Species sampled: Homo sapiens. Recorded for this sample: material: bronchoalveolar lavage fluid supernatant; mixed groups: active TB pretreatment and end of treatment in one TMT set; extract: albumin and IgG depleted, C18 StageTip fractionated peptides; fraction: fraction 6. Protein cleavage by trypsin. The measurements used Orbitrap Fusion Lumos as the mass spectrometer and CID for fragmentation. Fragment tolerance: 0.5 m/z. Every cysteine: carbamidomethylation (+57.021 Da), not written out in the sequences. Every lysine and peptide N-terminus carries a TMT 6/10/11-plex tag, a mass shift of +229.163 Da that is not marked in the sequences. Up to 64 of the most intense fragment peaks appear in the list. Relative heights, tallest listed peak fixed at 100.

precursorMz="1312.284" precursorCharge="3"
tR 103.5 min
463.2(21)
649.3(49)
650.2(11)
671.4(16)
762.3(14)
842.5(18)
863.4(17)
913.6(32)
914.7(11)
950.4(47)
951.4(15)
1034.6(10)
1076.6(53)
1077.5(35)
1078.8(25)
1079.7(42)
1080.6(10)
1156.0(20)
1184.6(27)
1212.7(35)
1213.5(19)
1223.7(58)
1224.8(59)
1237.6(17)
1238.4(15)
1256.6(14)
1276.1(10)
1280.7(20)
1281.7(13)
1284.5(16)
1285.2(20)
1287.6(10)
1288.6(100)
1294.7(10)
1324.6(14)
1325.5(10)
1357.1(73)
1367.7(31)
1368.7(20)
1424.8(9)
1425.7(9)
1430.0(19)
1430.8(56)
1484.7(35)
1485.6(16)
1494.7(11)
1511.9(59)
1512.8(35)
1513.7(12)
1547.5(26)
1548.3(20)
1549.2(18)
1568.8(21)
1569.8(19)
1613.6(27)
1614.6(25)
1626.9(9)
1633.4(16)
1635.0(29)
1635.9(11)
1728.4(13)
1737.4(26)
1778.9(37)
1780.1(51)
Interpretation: AVSALGNAYFGSGSGPITLDDVECSGTESTLWQCR
Assignment confidence: 99%
Could also be: -
PTMs: only the fixed ones | Chemical formula: C165[13C]4H261N44[15N]O59S2 | Calculated mass: 3933.8352 Da | Intensity explained: 58% | Observed mass: 3933.830 Da | Order not shown by the fragments: A1-L5, G6-N7, P16-I17, T18-V22, G26-E28, Q33-R35
Peak identities:
463.2(21) [y3]
649.3(49) [y4]
650.2(11) [y4 13C]
671.4(16) [b5]
762.3(14) [y5]
842.5(18) [b7]
863.4(17) [y6]
913.6(32) [b8]
914.7(11) [b8 13C]
950.4(47) [y7]
951.4(15) [y7 13C]
1034.6(10) [?]
1076.6(53) [b9]
1077.5(35) [b9 13C]
1078.8(25) [y18++]
1079.7(42) [?]
1080.6(10) [?]
1156.0(20) [?]
1184.6(27) [?]
1212.7(35) [y21++]
1213.5(19) [?]
1223.7(58) [b10]
1224.8(59) [?]
1237.6(17) [y10]
1238.4(15) [y10 13C]
1256.6(14) [?]
1276.1(10) [?]
1280.7(20) [b11]
1281.7(13) [b11 13C]
1284.5(16) [y23++]
1285.2(20) [?]
1287.6(10) [?]
1288.6(100) [?]
1294.7(10) [?]
1324.6(14) [y11]
1325.5(10) [y11 13C]
1357.1(73) [?]
1367.7(31) [b12]
1368.7(20) [b12 13C]
1424.8(9) [b13]
1425.7(9) [b13 13C]
1430.0(19) [y26++]
1430.8(56) [?]
1484.7(35) [y12]
1485.6(16) [y12 13C]
1494.7(11) [b14-NH3]
1511.9(59) [y27++]
1512.8(35) [?]
1513.7(12) [?]
1547.5(26) [y28++]
1548.3(20) [?]
1549.2(18) [?]
1568.8(21) [b15]
1569.8(19) [b15 13C]
1613.6(27) [y13]
1614.6(25) [y13 13C]
1626.9(9) [?]
1633.4(16) [?]
1635.0(29) [b31-H2O++]
1635.9(11) [?]
1728.4(13) [?]
1737.4(26) [?]
1778.9(37) [b17]
1780.1(51) [?]